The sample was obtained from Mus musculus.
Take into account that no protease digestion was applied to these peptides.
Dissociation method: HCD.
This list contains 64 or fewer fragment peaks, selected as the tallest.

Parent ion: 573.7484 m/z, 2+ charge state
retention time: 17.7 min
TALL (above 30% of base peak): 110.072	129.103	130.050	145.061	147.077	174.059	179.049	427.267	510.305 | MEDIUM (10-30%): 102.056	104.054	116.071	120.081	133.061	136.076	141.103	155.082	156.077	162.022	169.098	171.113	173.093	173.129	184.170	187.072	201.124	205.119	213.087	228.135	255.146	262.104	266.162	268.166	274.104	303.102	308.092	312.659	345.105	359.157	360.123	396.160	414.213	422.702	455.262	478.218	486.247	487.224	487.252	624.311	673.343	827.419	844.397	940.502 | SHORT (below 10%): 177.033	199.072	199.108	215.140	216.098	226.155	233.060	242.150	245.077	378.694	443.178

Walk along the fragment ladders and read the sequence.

The precursor sits at m/z 573.7484 with charge 2+, so the neutral mass is 1145.482 Da.

y ladder (C-terminus first), start = water + proton (19.018):
y1 147.077: +128.059 = Q
y2 262.104: +115.027 = D
y3 359.157: +97.053 = P
y4 487.252: +128.095 = K
y5 624.311: +137.059 = H
y7 844.397: +220.086 = a gap that fits G + Y (order open)
MH+ exceeds the last y ion by 302.09, corresponding to an unassigned stretch

For the b series, read from the N-terminus and start from a proton (1.007):
b1 174.059: +173.052 = M with the terminal +42.01
b2 303.102: +129.043 = E
b3 360.123: +57.021 = G

Across the two ladders, b 360.123 to the complement of y 624.311: 163.06 = Y

The peptide assignment is (ac)-MEGYHKPDQ, for which the calculated mass is 1145.481 Da.

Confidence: secure, 99%
Peaks accounted for: 102.056 is imm E; 104.054 is imm M; 110.072 is imm H; 130.050 is y1-NH3; 136.076 is imm Y; 147.077 is y1; 174.059 is b1; 245.077 is y2-NH3; 262.104 is y2; 303.102 is b2; 312.659 is y5^2; 359.157 is y3; 360.123 is b3; 422.702 is y7^2; 478.218 is y8-H2O^2; 486.247 is internal GYHK; 487.224 is y8^2; 487.252 is y4; 624.311 is y5; 844.397 is y7